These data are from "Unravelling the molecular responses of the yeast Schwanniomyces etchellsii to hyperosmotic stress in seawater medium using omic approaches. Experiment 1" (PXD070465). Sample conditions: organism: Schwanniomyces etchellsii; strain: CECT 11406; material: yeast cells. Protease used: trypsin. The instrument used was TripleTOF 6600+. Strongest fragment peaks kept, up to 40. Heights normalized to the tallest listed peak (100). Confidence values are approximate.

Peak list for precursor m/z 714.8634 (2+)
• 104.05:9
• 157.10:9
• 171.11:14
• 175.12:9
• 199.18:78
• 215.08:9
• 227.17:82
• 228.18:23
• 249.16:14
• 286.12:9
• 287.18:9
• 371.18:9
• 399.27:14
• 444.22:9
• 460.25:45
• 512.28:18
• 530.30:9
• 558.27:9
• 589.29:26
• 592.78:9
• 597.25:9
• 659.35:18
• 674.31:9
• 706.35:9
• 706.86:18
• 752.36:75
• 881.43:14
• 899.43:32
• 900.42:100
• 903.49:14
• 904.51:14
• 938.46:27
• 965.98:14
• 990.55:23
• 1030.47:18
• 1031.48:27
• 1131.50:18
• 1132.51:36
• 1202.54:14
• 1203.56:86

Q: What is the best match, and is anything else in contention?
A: LLATMFYEPSTR [0.99]

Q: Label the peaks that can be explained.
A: 104.05 = M immonium, 199.18 = a2, 227.17 = b2, 399.27 = b4, 460.25 = y4, 512.28 = b5-H2O, 530.30 = b5, 589.29 = y5, 592.78 = y10-H2O++, 659.35 = b6-H2O, 706.35 = precursor-NH3++, 752.36 = y6, 899.43 = y7, 1030.47 = y8, 1131.50 = y9, 1202.54 = y10

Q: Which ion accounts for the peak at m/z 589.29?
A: The signal at m/z 589.29 corresponds to y5, namely the last 5 residues (EPSTR), charge 1+.

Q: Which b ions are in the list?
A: b2, b4 and b5.